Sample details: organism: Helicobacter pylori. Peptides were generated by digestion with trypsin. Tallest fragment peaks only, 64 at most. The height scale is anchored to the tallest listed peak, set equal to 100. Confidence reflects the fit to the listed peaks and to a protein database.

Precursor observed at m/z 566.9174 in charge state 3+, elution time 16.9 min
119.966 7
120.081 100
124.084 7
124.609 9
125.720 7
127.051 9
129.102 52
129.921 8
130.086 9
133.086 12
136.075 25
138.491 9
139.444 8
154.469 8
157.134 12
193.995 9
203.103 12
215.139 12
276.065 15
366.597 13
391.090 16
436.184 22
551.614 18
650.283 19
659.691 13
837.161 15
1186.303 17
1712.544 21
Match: DC(cam)DIVIEGFVDC(cam)EK
Confidence in the match: good, 90%
Calculated mass: 1697.7277 Da; Explained intensity: 48%; Measured neutral mass: 1697.730 Da
Assigned peaks:
436.184,y3
650.283,y5
276.065,b2
391.090,b3
129.102,y1-H2O
130.086,y1-NH3
120.081,imm(F)